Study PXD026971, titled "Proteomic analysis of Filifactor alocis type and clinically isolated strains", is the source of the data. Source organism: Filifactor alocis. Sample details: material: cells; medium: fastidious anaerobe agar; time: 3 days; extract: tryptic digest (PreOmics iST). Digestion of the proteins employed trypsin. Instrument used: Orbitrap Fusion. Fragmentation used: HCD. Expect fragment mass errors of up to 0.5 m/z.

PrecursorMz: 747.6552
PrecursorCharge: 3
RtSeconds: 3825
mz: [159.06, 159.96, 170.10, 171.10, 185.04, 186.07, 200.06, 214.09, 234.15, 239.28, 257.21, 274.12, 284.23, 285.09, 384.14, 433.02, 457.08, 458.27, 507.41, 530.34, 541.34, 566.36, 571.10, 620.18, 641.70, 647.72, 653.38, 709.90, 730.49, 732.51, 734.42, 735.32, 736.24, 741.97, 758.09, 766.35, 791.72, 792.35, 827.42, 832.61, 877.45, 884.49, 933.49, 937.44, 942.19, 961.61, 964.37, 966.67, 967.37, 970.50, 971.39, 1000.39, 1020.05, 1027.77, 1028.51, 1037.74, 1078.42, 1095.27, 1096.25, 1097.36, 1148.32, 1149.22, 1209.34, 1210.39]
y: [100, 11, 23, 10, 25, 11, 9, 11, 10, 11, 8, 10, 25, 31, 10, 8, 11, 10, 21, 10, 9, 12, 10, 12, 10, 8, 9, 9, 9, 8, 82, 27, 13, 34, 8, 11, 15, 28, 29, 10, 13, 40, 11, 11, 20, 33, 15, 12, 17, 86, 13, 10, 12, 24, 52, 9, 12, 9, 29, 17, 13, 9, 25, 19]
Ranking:
1. WDGDNADYRPDSDNLSWSK (99%)
Elemental formula: C96H133N27O36; Intensity explained: 45%; Backbone bonds with an ion: 10 of 18; Species: Filifactor alocis; Measured neutral mass: 2239.944 Da; Order not fixed by the main ion series: W1-D2, D7-Y8, R9-D13, S16-W17, S18-K19
Fragment matches: 159.06 is imm W; 234.15 is y2; 274.12 is a2; 507.41 is y4; 571.10 is b5-NH3; 620.18 is y5; 734.42 is y6; 735.32 is y6 isotope; 741.97 is p-H2O 3+; 792.35 is y13 2+; 827.42 is y14 2+; 884.49 is y15 2+; 937.44 is b8; 942.19 is y16 2+; 961.61 is y17-H2O 2+; 970.50 is y17 2+